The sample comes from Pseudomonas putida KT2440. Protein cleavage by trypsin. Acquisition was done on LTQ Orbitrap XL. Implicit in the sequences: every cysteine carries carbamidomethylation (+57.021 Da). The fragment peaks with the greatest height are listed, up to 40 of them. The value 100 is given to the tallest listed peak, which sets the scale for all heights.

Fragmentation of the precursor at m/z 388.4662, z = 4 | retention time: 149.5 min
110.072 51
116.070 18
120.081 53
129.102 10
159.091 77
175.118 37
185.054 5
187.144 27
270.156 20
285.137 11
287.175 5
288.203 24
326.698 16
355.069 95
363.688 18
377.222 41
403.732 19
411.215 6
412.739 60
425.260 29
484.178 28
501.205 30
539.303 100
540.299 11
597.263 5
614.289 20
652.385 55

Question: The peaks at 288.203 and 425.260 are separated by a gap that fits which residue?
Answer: Gap: 137.057 | Match: histidine (H) | Residue mass: 137.059

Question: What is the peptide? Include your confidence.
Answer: DNDRLLATLNHLR (99%)

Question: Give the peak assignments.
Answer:
* 110.07 = Imm-H
* 175.12 = y1
* 270.16 = y4++
* 288.20 = y2
* 326.70 = y5++
* 377.22 = y6++
* 403.73 = y7-H2O++
* 412.74 = y7++
* 425.26 = y3
* 484.18 = b4-NH3
* 501.21 = b4
* 539.30 = y4
* 597.26 = b5-NH3
* 614.29 = b5
* 652.39 = y5

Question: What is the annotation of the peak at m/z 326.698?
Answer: The peak at m/z 326.698 comes from y5++, that is, the last 5 residues (LNHLR), charge 2+.

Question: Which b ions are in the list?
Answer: b4 and b5.

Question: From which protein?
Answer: UvrABC system protein A (uvrA, Q88QK7), residues 522 to 534.

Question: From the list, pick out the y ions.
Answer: y1, y2, y3, y4, y5, y6 and y7.